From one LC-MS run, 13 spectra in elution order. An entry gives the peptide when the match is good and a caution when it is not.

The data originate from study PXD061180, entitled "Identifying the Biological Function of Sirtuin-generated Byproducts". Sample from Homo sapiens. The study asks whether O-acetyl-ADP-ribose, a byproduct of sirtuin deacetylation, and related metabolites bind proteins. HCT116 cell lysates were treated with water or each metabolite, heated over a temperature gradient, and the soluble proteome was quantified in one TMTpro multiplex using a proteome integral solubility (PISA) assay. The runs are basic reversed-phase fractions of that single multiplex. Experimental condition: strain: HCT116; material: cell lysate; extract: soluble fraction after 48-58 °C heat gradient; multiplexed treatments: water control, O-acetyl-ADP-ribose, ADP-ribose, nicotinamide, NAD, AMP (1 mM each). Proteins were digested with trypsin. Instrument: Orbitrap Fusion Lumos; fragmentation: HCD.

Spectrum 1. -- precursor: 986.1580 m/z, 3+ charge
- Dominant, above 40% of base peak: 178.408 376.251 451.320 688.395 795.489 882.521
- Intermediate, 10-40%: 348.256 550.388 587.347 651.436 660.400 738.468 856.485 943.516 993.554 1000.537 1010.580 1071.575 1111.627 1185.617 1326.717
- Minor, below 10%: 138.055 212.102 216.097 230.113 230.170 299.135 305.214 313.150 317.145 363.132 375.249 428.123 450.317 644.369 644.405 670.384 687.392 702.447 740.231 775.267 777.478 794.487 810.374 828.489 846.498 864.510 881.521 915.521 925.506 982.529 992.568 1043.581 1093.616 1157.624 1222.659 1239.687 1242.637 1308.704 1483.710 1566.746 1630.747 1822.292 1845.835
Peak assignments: 451.320 = y1 +K[TMTpro] | 550.388 = y2 +V | 651.436 = y3 +T | 738.468 = y4 +S | 795.489 = y5 +G | 882.521 = y6 +S | 1010.580 = y7 +Q | 1111.627 = y8 +T | 1239.687 = y9 +Q | 1326.717 = y10 +S | 376.251 = b1 +[TMTpro]-A | 587.347 = b3 +PN | 688.395 = b4 +T | 856.485 = b6 +PA | 943.516 = b7 +S | 1000.537 = b8 +G | 1071.575 = b9 +A | 1185.617 = b10 +N | 1242.637 = b11 +G | 1483.710 = b14 +D[Dehydrated]GS | 1630.747 = b15 +M[Oxidation] | 1845.835 = b17 +SQ | 777.478 = y5-H2O | 864.510 = y6-H2O | 992.568 = y7-H2O | 993.554 = y7-NH3 | 1093.616 = y8-H2O | 1222.659 = y9-NH3 | 1308.704 = y10-H2O | 670.384 = b4-H2O | 925.506 = b7-H2O | 982.529 = b8-H2O | 1566.746 = b15-CH4SO | 348.256 = a1 | 660.400 = a4 | 828.489 = a6 | 915.521 = a7 | 1043.581 = a9 | 1157.624 = a10 | 212.102 = internal-PN | 216.097 = internal-NT | 230.113 = internal-QT | 299.135 = internal-SQT-H2O | 313.150 = internal-PNT | 317.145 = internal-SQT | 363.132 = internal-M[Oxidation]SQ | 305.214 = tag ion
Shortlist:
1. [TMTpro]-APNTPASGANGD[Dehydrated]GSM[Oxidation]SQTQSGSTVK[TMTpro]: 0.50
2. [TMTpro]-APNTPASGANGDGS[Dehydrated]M[Oxidation]SQTQSGSTVK[TMTpro]: 0.35
Measured neutral mass: 2955.452 Da

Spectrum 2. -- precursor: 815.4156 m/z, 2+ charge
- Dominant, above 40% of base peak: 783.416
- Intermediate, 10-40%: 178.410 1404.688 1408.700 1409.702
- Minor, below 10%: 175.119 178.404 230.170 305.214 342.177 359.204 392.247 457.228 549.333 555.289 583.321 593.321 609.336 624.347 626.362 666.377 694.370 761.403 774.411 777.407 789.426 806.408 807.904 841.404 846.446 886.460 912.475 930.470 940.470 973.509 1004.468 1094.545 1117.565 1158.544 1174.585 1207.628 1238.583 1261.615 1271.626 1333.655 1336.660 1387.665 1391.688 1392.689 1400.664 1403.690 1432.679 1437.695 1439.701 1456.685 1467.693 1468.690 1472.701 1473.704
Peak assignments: 175.119 = y1 +R | 359.204 = y3 +PS | 626.362 = y6 +PGL | 789.426 = y7 +Y | 1238.583 = y12 | 392.247 = b1 +[TMTpro]-S | 593.321 = b4 +GGS | 694.370 = b5 +T | 841.404 = b6 +M[Oxidation] | 1004.468 = b7 +Y | 1158.544 = b9 +PG | 1271.626 = b10 +L | 342.177 = y3-NH3 | 609.336 = y6-NH3 | 973.509 = y9-CH4SO | 1117.565 = y11-CH4SO | 1174.585 = y12-CH4SO | 777.407 = b6-CH4SO | 940.470 = b7-CH4SO | 1094.545 = b9-CH4SO | 1207.628 = b10-CH4SO | 1437.695 = b12-H2O | 666.377 = a5 | 783.416 = precursor-CH4SO^2+ | 806.408 = precursor-H2O^2+ | 305.214 = tag ion
Shortlist:
1. [TMTpro]-SGGSTM[Oxidation]YPGLPSR: 0.90
Modified residues: a TMTpro tag on the N-terminus and oxidation on M6; Error: +0.8 ppm; Bond coverage: 8 of 12; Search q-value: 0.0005; Measured neutral mass: 1628.817 Da; Residues whose order the peaks leave open: G2-S4, P8-G9, P11-S12

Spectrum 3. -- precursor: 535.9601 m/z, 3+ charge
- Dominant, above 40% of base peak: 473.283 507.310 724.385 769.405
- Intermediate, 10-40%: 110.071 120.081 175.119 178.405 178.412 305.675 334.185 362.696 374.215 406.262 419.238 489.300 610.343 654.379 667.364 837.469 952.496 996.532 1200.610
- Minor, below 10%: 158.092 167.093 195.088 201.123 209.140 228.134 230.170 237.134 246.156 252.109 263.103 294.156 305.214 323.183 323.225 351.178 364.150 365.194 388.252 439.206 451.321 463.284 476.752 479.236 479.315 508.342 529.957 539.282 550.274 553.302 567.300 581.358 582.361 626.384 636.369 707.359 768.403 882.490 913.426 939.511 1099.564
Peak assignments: 175.119 = y1 +R | 246.156 = y2 +A | 374.215 = y3 +Q | 473.283 = y4 +V | 610.343 = y5 +H | 305.675 = y5^2+ | 667.364 = y6 +G | 334.185 = y6^2+ | 724.385 = y7 +G | 362.696 = y7^2+ | 837.469 = y8 +L | 419.238 = y8^2+ | 952.496 = y9 +D | 476.752 = y9^2+ | 1099.564 = y10 +F | 1200.610 = y11 +T | 406.262 = b1 +[TMTpro]-T | 507.310 = b2 +T | 654.379 = b3 +F | 769.405 = b4 +D | 882.490 = b5 +L | 939.511 = b6 +G | 996.532 = b7 +G | 567.300 = b8^2+ +H | 158.092 = y1-NH3 | 707.359 = y7-NH3 | 489.300 = b2-H2O | 636.369 = b3-H2O | 479.315 = a2 | 626.384 = a3 | 529.957 = precursor-H2O^3+ | 167.093 = internal-GH-CO | 195.088 = internal-GH | 209.140 = internal-HV-CO | 228.134 = internal-VQ | 237.134 = internal-HV | 252.109 = internal-GGH | 263.103 = internal-FD | 294.156 = internal-GHV | 351.178 = internal-GGHV | 364.150 = internal-TFD | 365.194 = internal-HVQ | 110.071 = imm(H) | 120.081 = imm(F) | 305.214 = tag ion
Shortlist:
1. [TMTpro]-TTFDLGGHVQAR: 0.99
Modified residues: a TMTpro tag on the N-terminus; Error: -0.7 ppm; Bond coverage: 11 of 11; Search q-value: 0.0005; Measured neutral mass: 1604.858 Da; Residues whose order the peaks leave open: none

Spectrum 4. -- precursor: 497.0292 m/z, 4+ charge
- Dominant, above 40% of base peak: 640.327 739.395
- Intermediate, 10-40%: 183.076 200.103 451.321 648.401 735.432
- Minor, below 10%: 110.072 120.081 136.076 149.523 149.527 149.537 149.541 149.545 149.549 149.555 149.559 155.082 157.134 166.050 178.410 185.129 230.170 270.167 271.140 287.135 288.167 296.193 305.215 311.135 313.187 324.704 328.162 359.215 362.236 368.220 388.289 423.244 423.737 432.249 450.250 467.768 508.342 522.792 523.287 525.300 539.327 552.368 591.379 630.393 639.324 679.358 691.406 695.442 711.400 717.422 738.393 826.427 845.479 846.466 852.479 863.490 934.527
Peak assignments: 451.321 = y1 +K[TMTpro] | 508.342 = y2 +G | 591.379 = y3 +T[Dehydrated] | 296.193 = y3^2+ | 648.401 = y4 +G | 324.704 = y4^2+ | 735.432 = y5 +S | 368.220 = y5^2+ | 863.490 = y6 +Q | 432.249 = y6^2+ | 934.527 = y7 +A | 467.768 = y7^2+ | 362.236 = b1 +[TMTpro]-G | 525.300 = b2 +Y | 640.327 = b3 +D | 739.395 = b4 +V | 852.479 = b5 +I | 630.393 = y4-H2O | 717.422 = y5-H2O | 359.215 = y5-H2O^2+ | 845.479 = y6-H2O | 846.466 = y6-NH3 | 423.244 = y6-H2O^2+ | 423.737 = y6-NH3^2+ | 522.792 = y8-H2O^2+ | 523.287 = y8-NH3^2+ | 711.400 = a4 | 157.134 = internal-IA-CO | 185.129 = internal-IA | 200.103 = internal-AQ | 271.140 = internal-AQA | 287.135 = internal-AQS | 313.187 = internal-IAQ | 328.162 = internal-QAQ | 136.076 = imm(Y) | 305.215 = tag ion
Shortlist:
1. [TMTpro]-GYDVIAQAQSGT[Dehydrated]GK[TMTpro]: 0.90
Modified residues: a TMTpro tag on the N-terminus, dehydration on T12 and a TMTpro tag on K14; Error: +0.1 ppm; Bond coverage: 12 of 13; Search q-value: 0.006; Measured neutral mass: 1984.088 Da; Residues whose order the peaks leave open: A6-Q7

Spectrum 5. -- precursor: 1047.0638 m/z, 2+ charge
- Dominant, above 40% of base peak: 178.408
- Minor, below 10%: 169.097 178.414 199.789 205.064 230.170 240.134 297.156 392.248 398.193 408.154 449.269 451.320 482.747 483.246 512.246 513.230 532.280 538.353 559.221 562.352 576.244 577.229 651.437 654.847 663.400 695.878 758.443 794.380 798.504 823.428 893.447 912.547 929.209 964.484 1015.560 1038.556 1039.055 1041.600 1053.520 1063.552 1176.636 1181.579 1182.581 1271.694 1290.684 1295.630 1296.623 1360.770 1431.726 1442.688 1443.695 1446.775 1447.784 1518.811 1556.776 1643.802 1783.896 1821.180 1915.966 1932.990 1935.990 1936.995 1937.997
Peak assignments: 451.320 = y1 +K[TMTpro] | 538.353 = y2 +S | 651.437 = y3 +I | 798.504 = y4 +F | 912.547 = y5 +N | 392.248 = b1 +[TMTpro]-S | 449.269 = b2 +G | 562.352 = b3 +L | 663.400 = b4 +T | 823.428 = b5 +C[Carbamidomethyl] | 1053.520 = b7 +TE | 1181.579 = b8 +Q | 1295.630 = b9 +N | 1442.688 = b10 +F | 1038.556 = precursor-NH3^2+ | 1182.581 = b8 isotope | 1296.623 = b9 isotope
Shortlist:
1. [TMTpro]-SGLTC[Carbamidomethyl]TEQNFISK[TMTpro]: 0.90
Modified residues: a TMTpro tag on the N-terminus, carbamidomethylation on C5 and a TMTpro tag on K13; Error: +0.5 ppm; Bond coverage: 11 of 12; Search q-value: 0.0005; Measured neutral mass: 2092.113 Da; Residues whose order the peaks leave open: T6-E7

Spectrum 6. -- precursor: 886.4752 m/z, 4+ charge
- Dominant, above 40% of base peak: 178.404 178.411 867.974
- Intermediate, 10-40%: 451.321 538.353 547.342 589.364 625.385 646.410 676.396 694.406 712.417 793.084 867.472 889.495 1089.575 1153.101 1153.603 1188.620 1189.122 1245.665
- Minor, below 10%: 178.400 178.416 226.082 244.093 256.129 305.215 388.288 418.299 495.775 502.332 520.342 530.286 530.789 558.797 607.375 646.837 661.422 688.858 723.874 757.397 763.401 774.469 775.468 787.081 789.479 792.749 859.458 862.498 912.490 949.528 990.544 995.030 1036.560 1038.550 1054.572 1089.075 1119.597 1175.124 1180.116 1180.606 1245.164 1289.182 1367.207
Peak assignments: 451.321 = y1 +K[TMTpro] | 538.353 = y2 +S | 625.385 = y3 +S | 694.406 = y4 +S[Dehydrated] | 1054.572 = y8 | 418.299 = b1 +[TMTpro]-I | 547.342 = b2 +E | 646.410 = b3 +V | 774.469 = b4 +Q | 889.495 = b5 +D | 990.544 = b6 +T | 867.472 = b14^2+ | 995.030 = b17^2+ +PSA | 1038.550 = b18^2+ +S | 1089.075 = b19^2+ +T | 1153.101 = b20^2+ +Q | 1188.620 = b21^2+ +A | 1245.164 = b22^2+ +L | 520.342 = y2-H2O | 607.375 = y3-H2O | 676.396 = y4-H2O | 775.468 = y5-H2O | 862.498 = y6-H2O | 949.528 = y7-H2O | 1036.560 = y8-H2O | 1180.116 = b21-NH3^2+ | 1367.207 = b25-NH3^2+ | 226.082 = internal-S[Dehydrated]SS-H2O | 244.093 = internal-S[Dehydrated]SS | 256.129 = internal-PSA | 305.215 = tag ion | 867.974 = b14^2+ isotope | 1089.575 = b19^2+ isotope | 1153.603 = b20^2+ isotope | 1189.122 = b21^2+ isotope | 1245.665 = b22^2+ isotope
Shortlist:
1. [TMTpro]-IEVQDTSGGTTALRPSASTQALSSSVS[Dehydrated]SSK[TMTpro]: 0.25
2. [TMTpro]-IEVQDTSGGTTALRPSASTQALSSSVSS[Dehydrated]SK[TMTpro]: 0.20
3. [TMTpro]-IEVQDTSGGTTALRPSASTQALSSS[Dehydrated]VSSSK[TMTpro]: 0.20
4. [TMTpro]-IEVQDTSGGTTALRPSASTQALSS[Dehydrated]SVSSSK[TMTpro]: 0.10
Measured neutral mass: 3541.872 Da

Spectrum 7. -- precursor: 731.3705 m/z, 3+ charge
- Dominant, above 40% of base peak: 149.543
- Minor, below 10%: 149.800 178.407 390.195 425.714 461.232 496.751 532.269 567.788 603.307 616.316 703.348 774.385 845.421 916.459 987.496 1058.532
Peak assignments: 616.316 = y6 | 703.348 = y7 +S | 774.385 = y8 +A | 845.421 = y9 +A | 916.459 = y10 +A | 987.496 = y11 +A | 1058.532 = y12 +A
Shortlist:
1. [TMTpro]-C[Carbamidomethyl]WGAAAAAAAAAAASGGAQQR: 0.90
Modified residues: a TMTpro tag on the N-terminus and carbamidomethylation on C1; Error: +0.9 ppm; Bond coverage: 7 of 20; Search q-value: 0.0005; Measured neutral mass: 2191.090 Da; Residues whose order the peaks leave open: C1-A9, G16-R21

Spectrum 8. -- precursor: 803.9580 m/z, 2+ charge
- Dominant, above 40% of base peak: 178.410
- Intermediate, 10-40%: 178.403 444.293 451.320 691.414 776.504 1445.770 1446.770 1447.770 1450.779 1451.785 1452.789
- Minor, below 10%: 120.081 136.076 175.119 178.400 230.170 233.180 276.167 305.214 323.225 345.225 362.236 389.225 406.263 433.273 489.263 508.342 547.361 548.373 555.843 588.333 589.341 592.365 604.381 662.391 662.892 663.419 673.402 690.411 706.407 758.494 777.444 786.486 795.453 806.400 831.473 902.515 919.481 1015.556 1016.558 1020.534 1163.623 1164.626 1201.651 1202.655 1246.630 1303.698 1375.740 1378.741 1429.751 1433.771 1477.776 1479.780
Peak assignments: 175.119 = y1 +R | 345.225 = y3 +LG | 444.293 = y4 +V | 1015.556 = y10 | 1201.651 = y12 +SV | 406.263 = b1 +[TMTpro]-T | 592.365 = b3 +SV | 706.407 = b4 +N | 777.444 = b5 +A | 1163.623 = b9 | 795.453 = precursor-NH3^2+ | 305.214 = tag ion
Shortlist:
1. [TMTpro]-TSVNALSADVLGR: 0.90
Modified residues: a TMTpro tag on the N-terminus; Error: +0.2 ppm; Bond coverage: 7 of 12; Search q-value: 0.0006; Measured neutral mass: 1605.901 Da; Residues whose order the peaks leave open: S2-V3, L6-D9, L11-G12

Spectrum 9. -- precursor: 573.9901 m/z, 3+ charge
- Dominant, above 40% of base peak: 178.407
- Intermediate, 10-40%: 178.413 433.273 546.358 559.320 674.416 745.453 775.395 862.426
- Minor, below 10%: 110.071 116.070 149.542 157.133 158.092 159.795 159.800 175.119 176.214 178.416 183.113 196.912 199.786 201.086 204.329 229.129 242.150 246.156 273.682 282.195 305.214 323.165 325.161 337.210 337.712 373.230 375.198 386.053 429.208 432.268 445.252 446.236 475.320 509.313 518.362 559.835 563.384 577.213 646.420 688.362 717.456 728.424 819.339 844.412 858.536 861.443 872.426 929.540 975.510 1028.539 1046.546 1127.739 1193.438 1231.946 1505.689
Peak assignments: 175.119 = y1 +R | 246.156 = y2 +A | 375.198 = y3 +Q[Deamidated] | 446.236 = y4 +A | 559.320 = y5 +L | 688.362 = y6 +E | 775.395 = y7 +S | 862.426 = y8 +S | 975.510 = y9 +L | 1046.546 = y10 +A | 433.273 = b1 +[TMTpro]-Q | 546.358 = b2 +L | 674.416 = b3 +Q | 745.453 = b4 +A | 858.536 = b5 +L | 158.092 = y1-NH3 | 229.129 = y2-NH3 | 429.208 = y4-NH3 | 844.412 = y8-H2O | 1028.539 = y10-H2O | 728.424 = b4-NH3 | 518.362 = a2 | 646.420 = a3 | 717.456 = a4 | 201.086 = internal-AQ[Deamidated] | 242.150 = internal-LQ | 305.214 = tag ion
Shortlist:
1. [TMTpro]-QLQALSSELAQ[Deamidated]AR: 0.99
Modified residues: a TMTpro tag on the N-terminus and deamidation on Q11; Error: -0.2 ppm; Bond coverage: 12 of 12; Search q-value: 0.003; Measured neutral mass: 1718.948 Da; Residues whose order the peaks leave open: none

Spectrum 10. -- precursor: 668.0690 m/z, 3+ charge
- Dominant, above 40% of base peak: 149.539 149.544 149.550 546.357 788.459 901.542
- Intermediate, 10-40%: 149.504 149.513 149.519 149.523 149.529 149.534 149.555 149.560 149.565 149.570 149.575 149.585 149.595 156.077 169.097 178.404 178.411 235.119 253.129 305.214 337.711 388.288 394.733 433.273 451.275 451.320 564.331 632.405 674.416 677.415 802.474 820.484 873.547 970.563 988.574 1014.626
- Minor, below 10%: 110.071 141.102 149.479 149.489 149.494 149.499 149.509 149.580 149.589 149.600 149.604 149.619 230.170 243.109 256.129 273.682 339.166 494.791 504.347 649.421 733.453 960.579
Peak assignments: nothing assigned
Shortlist: no peptide assigned
Measured neutral mass: 2001.185 Da

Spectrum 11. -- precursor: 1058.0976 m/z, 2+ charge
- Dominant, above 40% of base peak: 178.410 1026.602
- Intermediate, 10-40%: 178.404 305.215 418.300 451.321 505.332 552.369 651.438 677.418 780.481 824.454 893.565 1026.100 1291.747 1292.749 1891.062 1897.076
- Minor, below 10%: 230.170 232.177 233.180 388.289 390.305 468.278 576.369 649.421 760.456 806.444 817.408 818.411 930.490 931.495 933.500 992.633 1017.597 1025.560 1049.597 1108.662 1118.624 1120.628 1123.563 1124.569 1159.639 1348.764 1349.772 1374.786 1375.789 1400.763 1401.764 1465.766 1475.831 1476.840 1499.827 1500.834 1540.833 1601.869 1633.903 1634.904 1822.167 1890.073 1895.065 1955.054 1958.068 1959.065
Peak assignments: 451.321 = y1 +K[TMTpro] | 552.369 = y2 +T | 651.438 = y3 +V | 780.481 = y4 +E | 893.565 = y5 +L | 992.633 = y6 +V | 1291.747 = y9 +PSD | 418.300 = b1 +[TMTpro]-L | 505.332 = b2 +S | 576.369 = b3 +A | 677.418 = b4 +T | 824.454 = b5 +M[Oxidation] | 1123.563 = b8 +PSD | 1374.786 = y10-CH4SO | 1475.831 = y11-CH4SO | 1633.903 = y13-CH4SO | 760.456 = b5-CH4SO | 806.444 = b5-H2O | 1400.763 = b11-CH4SO | 1499.827 = b12-CH4SO | 390.305 = a1 | 649.421 = a4 | 1026.100 = precursor-CH4SO^2+ | 305.215 = tag ion | 1375.789 = y10-CH4SO isotope | 1476.840 = y11-CH4SO isotope | 1500.834 = b12-CH4SO isotope | 1634.904 = y13-CH4SO isotope
Shortlist:
1. [TMTpro]-LSATM[Oxidation]PSDVLEVTK[TMTpro]: 0.99
Modified residues: a TMTpro tag on the N-terminus, oxidation on M5 and a TMTpro tag on K14; Error: +0.8 ppm; Bond coverage: 11 of 13; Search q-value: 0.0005; Measured neutral mass: 2114.181 Da; Residues whose order the peaks leave open: P6-D8

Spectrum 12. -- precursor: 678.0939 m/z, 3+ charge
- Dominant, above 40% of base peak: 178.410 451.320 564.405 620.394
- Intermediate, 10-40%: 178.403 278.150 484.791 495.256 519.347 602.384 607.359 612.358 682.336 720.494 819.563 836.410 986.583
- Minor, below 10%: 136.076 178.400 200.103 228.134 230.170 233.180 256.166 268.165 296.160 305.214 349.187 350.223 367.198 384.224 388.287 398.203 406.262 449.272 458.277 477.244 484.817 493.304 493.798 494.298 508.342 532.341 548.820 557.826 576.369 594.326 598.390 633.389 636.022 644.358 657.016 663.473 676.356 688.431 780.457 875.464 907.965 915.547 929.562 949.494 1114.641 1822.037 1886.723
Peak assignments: 451.320 = y1 +K[TMTpro] | 564.405 = y2 +L | 663.473 = y3 +V | 720.494 = y4 +G | 819.563 = y5 +V | 406.262 = b1 +[TMTpro]-T | 519.347 = b2 +I | 620.394 = b3 +T | 915.547 = b6 +PPT | 986.583 = b7 +A | 1114.641 = b8 +Q | 602.384 = b3-H2O | 200.103 = internal-AQ | 228.134 = internal-QV | 256.166 = internal-VVG | 278.150 = internal-TPP-H2O | 296.160 = internal-TPP | 367.198 = internal-PPTA | 384.224 = internal-QVVG | 398.203 = internal-PTAQ | 495.256 = internal-PPTAQ | 594.326 = internal-PPTAQV | 305.214 = tag ion
Shortlist:
1. [TMTpro]-TITPPTAQVVGVLK[TMTpro]: 0.99
Modified residues: a TMTpro tag on the N-terminus and a TMTpro tag on K14; Error: +0.5 ppm; Bond coverage: 11 of 13; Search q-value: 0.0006; Measured neutral mass: 2031.260 Da; Residues whose order the peaks leave open: P4-T6

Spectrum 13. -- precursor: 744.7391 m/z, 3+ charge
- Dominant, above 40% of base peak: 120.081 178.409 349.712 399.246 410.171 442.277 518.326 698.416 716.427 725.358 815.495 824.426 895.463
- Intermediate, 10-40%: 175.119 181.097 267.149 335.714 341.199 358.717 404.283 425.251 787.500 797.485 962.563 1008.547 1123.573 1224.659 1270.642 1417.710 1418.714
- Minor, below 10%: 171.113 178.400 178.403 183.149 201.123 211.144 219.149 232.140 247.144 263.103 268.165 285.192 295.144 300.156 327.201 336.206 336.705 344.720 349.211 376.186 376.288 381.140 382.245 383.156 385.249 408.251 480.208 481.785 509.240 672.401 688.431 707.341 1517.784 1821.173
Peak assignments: 175.119 = y1 +R | 232.140 = y2 +G | 442.277 = y4 +PL | 725.358 = y7 +D[Dehydrated]GE | 824.426 = y8 +V | 895.463 = y9 +A | 1008.547 = y10 +I | 1123.573 = y11 +D | 1270.642 = y12 +F | 1417.710 = y13 +F | 404.283 = b1 +[TMTpro]-V | 518.326 = b2 +N | 716.427 = b4 +PT | 815.495 = b5 +V | 962.563 = b6 +F | 1224.659 = b8 +FD | 425.251 = y4-NH3 | 707.341 = y7-H2O | 698.416 = b4-H2O | 797.485 = b5-H2O | 376.288 = a1 | 688.431 = a4 | 787.500 = a5 | 171.113 = internal-AV | 183.149 = internal-PL-CO | 201.123 = internal-TV | 211.144 = internal-PL | 219.149 = internal-VF-CO | 247.144 = internal-VF | 263.103 = internal-FD | 267.149 = internal-FF-CO | 268.165 = internal-PLG | 295.144 = internal-FF | 300.156 = internal-DIA | 376.186 = internal-FDI | 381.140 = internal-D[Dehydrated]GEP | 383.156 = internal-VD[Dehydrated]GE | 410.171 = internal-FFD | 509.240 = internal-VFFD | 120.081 = imm(F) | 1418.714 = y13 isotope
Shortlist:
1. [TMTpro]-VNPTVFFDIAVD[Dehydrated]GEPLGR: 0.55
2. [TMTpro]-VNPTVFFDIAVDGE[Dehydrated]PLGR: 0.30
Measured neutral mass: 2231.195 Da